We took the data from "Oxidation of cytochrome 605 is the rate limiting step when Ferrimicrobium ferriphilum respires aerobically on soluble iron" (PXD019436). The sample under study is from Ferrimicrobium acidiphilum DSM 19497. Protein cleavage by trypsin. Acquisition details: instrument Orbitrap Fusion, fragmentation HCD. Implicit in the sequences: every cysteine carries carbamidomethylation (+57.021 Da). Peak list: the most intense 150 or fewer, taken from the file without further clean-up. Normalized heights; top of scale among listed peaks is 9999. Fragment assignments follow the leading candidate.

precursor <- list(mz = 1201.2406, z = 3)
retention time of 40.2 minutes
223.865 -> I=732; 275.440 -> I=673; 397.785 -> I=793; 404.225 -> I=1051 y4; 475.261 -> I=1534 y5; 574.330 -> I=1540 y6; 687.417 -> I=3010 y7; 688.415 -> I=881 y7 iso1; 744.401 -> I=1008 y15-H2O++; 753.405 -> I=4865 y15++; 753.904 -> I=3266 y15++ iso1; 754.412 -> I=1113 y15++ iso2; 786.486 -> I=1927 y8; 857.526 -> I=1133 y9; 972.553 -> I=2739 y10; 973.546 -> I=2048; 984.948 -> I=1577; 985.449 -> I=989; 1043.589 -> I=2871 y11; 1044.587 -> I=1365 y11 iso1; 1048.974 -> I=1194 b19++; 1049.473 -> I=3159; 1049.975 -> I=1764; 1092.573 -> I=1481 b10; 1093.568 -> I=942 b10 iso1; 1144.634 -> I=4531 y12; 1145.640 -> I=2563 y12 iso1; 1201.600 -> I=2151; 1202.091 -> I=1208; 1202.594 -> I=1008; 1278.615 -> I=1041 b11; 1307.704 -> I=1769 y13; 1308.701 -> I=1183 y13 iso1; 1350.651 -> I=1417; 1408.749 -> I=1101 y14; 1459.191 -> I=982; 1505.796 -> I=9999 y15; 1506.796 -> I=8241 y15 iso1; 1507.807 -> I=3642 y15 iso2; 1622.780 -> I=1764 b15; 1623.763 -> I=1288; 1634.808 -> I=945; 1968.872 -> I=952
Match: VDLTGQHPMIWASDASEEEPTYTADAVIVATGAR
Est. probability: 0.90
Lower-ranked matches: -
Modified residues: none | Formula: C156H241N41O55S | Precursor mass error: -1.2 ppm | Cleavages seen: 15 of 33